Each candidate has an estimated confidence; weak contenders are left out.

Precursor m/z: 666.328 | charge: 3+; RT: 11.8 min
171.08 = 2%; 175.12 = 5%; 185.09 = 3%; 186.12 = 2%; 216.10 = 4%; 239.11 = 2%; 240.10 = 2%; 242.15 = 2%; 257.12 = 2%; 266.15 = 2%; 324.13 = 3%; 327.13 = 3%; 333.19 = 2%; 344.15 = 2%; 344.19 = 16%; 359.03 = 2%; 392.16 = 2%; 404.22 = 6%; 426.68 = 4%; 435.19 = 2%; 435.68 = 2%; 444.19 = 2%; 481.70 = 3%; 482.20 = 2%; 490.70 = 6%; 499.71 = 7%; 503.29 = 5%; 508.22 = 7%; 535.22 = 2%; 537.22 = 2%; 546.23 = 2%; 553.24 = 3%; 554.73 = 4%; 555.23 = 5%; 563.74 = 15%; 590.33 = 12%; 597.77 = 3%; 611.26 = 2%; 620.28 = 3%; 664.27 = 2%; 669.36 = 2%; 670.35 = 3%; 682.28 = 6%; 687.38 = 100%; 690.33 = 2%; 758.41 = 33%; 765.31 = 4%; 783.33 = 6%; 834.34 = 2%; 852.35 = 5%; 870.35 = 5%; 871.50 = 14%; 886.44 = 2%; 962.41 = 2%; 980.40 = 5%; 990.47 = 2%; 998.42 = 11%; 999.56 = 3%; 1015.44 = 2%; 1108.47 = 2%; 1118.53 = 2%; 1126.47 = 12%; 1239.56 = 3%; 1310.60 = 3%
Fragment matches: 175.12 [y1], 333.19 [y3], 404.22 [y4], 503.29 [y5], 590.33 [y6], 687.38 [y7], 344.19 [y7^2+], 758.41 [y8], 871.50 [y9], 999.56 [y10], 324.13 [b3], 553.24 [b5], 682.28 [b6], 783.33 [b7], 392.16 [b7^2+], 870.35 [b8], 435.68 [b8^2+], 998.42 [b9], 499.71 [b9^2+], 1126.47 [b10], 563.74 [b10^2+], 1239.56 [b11], 620.28 [b11^2+], 1310.60 [b12], 669.36 [y7-H2O], 670.35 [y7-NH3], 535.22 [b5-H2O], 664.27 [b6-H2O], 765.31 [b7-H2O], 852.35 [b8-H2O], 426.68 [b8-H2O^2+], 980.40 [b9-H2O], 490.70 [b9-H2O^2+], 1108.47 [b10-H2O], 554.73 [b10-H2O^2+], 555.23 [b10-NH3^2+], 185.09 [int. PS], 216.10 [int. SQ], 239.11 [int. HT], 242.15 [int. QL], 257.12 [int. QQ], 344.15 [int. SQQ], 482.20 [int. N(deam)HTQ]
Proposed sequence: AN(deam)HTQETSQQLAPSVASAR
Probability correct: 95%
Other contenders: none
Monoisotopic mass: 1995.9610 Da; Share of listed intensity explained: 87%; From protein: PDZ and LIM domain 5 (PDLIM5, A0A8P0SF54); Residues: 317-335; Species: Canis lupus; Measured neutral mass: 1995.962 Da; Stretches of unproven order: A1-H3, T4-Q5, S17-A18

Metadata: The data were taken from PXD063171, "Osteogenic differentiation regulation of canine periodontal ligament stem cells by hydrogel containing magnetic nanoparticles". Material from Canis lupus lupus was analysed. Proteins extracted in urea/TEAB with protease inhibitor (EasyPep kit), reduced with TCEP, alkylated with iodoacetamide, digested 3 h, cleaned up, dried and resuspended in 0.1% formic acid; analysed on a Q Exactive. Sample details: material: periodontal ligament stem cells. Enzyme used for proteolysis: trypsin. Tandem mass spectra were obtained on Q Exactive.